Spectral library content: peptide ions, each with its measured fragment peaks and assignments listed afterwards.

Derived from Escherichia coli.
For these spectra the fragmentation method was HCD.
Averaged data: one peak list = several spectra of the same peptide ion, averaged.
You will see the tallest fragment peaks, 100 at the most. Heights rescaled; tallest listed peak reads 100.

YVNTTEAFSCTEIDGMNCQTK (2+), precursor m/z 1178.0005
129.102;40 (y1-H2O)
130.086;9 (y1-NH3)
136.076;95 (immonium Y)
147.113;20 (y1)
171.077;6
174.160;38
175.119;6
185.092;8
188.103;17
198.087;14
203.102;5
214.118;9
216.097;47
231.098;9
235.144;100 (a2)
242.150;7
248.160;21 (y2)
263.139;68 (b2)
279.134;21
281.123;15
297.154;11 (internal VNT-H2O)
299.135;21
299.171;6
302.133;13 (internal TEA)
314.134;6
315.168;8 (internal VNT)
319.165;6
359.193;6 (y3-NH3)
376.221;10 (y3)
377.181;47 (b3)
403.185;6 (internal TTEA)
428.176;19
428.286;7
429.166;7
433.205;7
446.188;10 (internal NTTE)
460.218;14 (b4-H2O)
462.200;5 (y4-NH3)
478.230;18 (b4)
499.216;7
500.202;8
517.230;15
543.255;15
544.251;8
561.267;23 (b5-H2O)
579.275;6 (b5)
628.271;5
646.280;9
647.274;8
663.281;5
664.292;7
672.292;8
673.284;9
680.299;6
690.308;14 (b6-H2O)
708.318;7 (b6)
734.337;6
743.326;5
744.331;6
761.345;11 (b7-H2O)
762.336;14 (b7-NH3)
779.354;7 (b7)
813.310;5
909.402;9 (b8-NH3)
928.314;6
989.928;5
1002.022;15
1037.423;6
1159.540;7
1160.499;7
1168.530;7
1271.500;6
1294.541;5
1340.522;23
1341.527;31
1409.535;7
1410.535;14
1427.560;55
1428.559;79
1531.712;9
1556.606;5
1557.615;11 (b14-NH3)
1567.665;6
1574.629;36
1575.629;71
1628.642;9
1629.630;11
1645.661;29
1646.667;68
1757.701;10
1758.681;11
1774.740;15
1775.711;37
1858.746;5 (b17-H2O)
1875.809;9
1876.769;30 (b17)
1877.741;19 (y17)
1977.820;15
1978.793;8 (y18)
2091.843;9
Conf.: 99%

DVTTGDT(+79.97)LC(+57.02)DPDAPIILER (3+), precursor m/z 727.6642
298.139;5 (b3-H2O)
301.782;12
304.161;10 (y2)
312.155;1
316.150;6 (b3)
357.140;3
369.177;2
375.151;12 (internal TTGD)
381.176;2 (internal PDAP)
387.187;1
399.187;9 (b4-H2O)
417.197;2 (b4)
417.245;23 (y3)
438.198;2
440.177;1
456.208;3 (b5-H2O)
458.188;2
470.224;2
474.219;2 (b5)
476.198;3
488.235;2
530.329;11 (y4)
553.263;1
571.233;2 (b6-H2O)
571.274;2
589.240;4 (b6)
589.286;2
654.272;3
662.244;2
672.283;8 (b7-H3PO4)
686.298;1
690.294;12
704.308;1
740.466;32 (y6)
757.374;2
763.292;4
767.356;4
785.367;10 (b8-H3PO4)
803.377;9
811.503;42 (y7)
846.329;2
864.340;5
926.531;3 (y8)
927.384;1
943.961;2
945.397;3 (b9-H3PO4)
963.408;4
1006.562;1 (y9-NH3)
1023.583;100 (y9)
1060.424;2 (b10-H3PO4)
1078.434;6
1138.610;28 (y10)
1281.618;2 (y11-NH3)
1290.516;1
1298.641;44 (y11)
1343.544;2 (b13-H3PO4)
1361.551;5
1411.724;15 (y12)
1512.773;13
1571.693;1
1627.798;4
1684.814;10
1785.873;3
1809.846;62
1985.964;4
2083.993;4
2101.013;90
Conf.: 90%

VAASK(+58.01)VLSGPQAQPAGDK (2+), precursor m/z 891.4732
127.050;5
129.101;6 (y1-H2O)
136.075;5
141.101;5
147.112;6 (y1)
152.056;3
169.097;5
171.112;5 (b2)
173.055;6
175.119;28
186.123;13
187.070;12
202.080;4
230.076;5
246.155;12
256.128;13
273.154;11
296.089;6
302.096;4
313.112;11
319.159;13 (y3)
329.180;3 (b4)
341.108;6
341.145;6 (internal PAGD)
347.168;23
359.117;4
409.217;11
418.226;7
456.134;6
469.236;4 (y5-H2O)
479.260;4
487.251;100 (y5)
497.270;4 (b5-H2O)
506.308;6
510.267;5
512.285;4
514.294;16
525.157;6
543.164;16
560.192;5
585.364;4
593.301;6 (internal PQAQPA)
596.340;4 (b6-H2O)
598.277;7 (y6-NH3)
613.368;50
615.308;6 (y6)
657.297;14
660.222;4
678.347;4
686.343;5 (y7)
706.222;4
716.425;14
726.453;21
726.888;5
765.346;14
770.398;5
796.476;3
806.426;4 (y16++)
813.478;7
827.448;4
829.342;16
870.510;4
873.445;4
874.394;5
880.377;6
881.948;4
882.900;4
883.404;5
911.440;17 (y9)
937.401;7
944.372;13
968.486;32 (y10)
969.467;13
994.426;44
995.412;17
1001.395;26
1040.410;4
1043.430;6
1055.505;46 (y11)
1058.422;81
1157.488;20
1158.473;6
1166.633;12
1168.597;52 (y12)
1170.569;4
1221.484;32
1244.515;5
1245.518;5
1267.662;30 (y13)
1294.693;18
1296.717;4
1308.503;16
1359.563;5
1360.535;4
1408.650;4
1422.559;4
1423.540;6
1434.642;14
1452.769;4
1607.691;4
Conf.: 99%